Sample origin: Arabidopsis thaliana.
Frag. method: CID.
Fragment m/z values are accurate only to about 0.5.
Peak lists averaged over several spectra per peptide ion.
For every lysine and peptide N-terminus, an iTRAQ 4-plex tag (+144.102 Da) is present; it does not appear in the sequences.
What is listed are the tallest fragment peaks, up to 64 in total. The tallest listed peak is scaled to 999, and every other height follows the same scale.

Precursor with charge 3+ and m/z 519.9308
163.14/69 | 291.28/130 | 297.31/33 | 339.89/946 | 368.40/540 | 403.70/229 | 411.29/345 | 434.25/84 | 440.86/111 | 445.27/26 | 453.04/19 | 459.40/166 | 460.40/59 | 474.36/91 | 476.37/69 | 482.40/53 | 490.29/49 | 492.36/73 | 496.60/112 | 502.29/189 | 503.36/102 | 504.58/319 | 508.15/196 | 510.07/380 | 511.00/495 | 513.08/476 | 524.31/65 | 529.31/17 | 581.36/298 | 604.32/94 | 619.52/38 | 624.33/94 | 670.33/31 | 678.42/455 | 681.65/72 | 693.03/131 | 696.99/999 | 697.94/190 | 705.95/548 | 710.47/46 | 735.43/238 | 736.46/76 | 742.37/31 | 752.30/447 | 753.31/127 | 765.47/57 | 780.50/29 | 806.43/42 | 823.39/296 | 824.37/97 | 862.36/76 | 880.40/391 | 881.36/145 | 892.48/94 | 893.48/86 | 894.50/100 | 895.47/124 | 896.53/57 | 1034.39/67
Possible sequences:
#1 AEYDEAGPGIVHR, 0.99
PTMs: only the fixed ones
Formula: C65[13C]3H104N19[15N]O22
Theoretical neutral mass: 1556.7705 Da
Stretches of unproven order: A1-Y3, D4-E5, V11-R13
Marked peaks:
- 411.29: y3
- 524.31: y4
- 581.36: y5
- 291.28: y5 2+
- 678.42: y6
- 339.89: y6 2+
- 735.43: y7
- 368.40: y7 2+
- 806.43: y8
- 508.15: b3
- 752.30: b5
- 823.39: b6
- 880.40: b7
- 440.86: b7 2+
- 1034.39: b9
- 459.40: y9-H2O 2+
- 490.29: b3-H2O
- 862.36: b7-H2O
- 736.46: y7 13C
- 753.31: b5 13C
- 824.37: b6 13C
- 881.36: b7 13C